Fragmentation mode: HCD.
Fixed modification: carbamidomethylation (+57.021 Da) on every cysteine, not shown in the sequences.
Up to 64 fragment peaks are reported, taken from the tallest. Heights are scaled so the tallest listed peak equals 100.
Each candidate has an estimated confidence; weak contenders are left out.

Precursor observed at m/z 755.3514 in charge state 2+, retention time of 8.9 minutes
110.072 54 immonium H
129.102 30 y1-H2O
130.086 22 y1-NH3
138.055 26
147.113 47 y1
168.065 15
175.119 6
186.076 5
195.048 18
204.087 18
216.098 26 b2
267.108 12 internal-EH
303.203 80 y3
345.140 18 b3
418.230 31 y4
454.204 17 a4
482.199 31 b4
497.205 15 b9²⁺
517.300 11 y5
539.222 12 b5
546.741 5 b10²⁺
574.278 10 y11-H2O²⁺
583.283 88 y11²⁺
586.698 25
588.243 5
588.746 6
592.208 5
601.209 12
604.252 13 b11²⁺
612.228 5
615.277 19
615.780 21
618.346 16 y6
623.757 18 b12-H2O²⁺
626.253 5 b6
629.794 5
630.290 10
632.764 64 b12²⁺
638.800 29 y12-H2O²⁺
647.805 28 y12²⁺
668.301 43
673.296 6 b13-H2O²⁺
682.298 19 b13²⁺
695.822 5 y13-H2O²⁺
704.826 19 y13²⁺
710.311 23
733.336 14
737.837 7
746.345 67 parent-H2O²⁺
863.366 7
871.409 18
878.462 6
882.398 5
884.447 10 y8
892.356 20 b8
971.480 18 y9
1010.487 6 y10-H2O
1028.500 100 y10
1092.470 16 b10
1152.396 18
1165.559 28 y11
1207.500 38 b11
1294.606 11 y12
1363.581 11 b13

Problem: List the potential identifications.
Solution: TNEHGSEHTVDGVK (99%)

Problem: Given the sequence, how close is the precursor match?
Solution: Referenced to the computed m/z of 755.3501, the error is +1.8 ppm.

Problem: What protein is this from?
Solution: Carbonic anhydrase 1 (CA1, P00915), residues 101 to 114.

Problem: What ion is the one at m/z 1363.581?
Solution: That's b13 at m/z 1363.581, in other words the first 13 residues (TNEHGSEHTVDGV), charge 1+.

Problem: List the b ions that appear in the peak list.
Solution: b2, b3, b4, b5, b6, b8, b9, b10, b11, b12 and b13.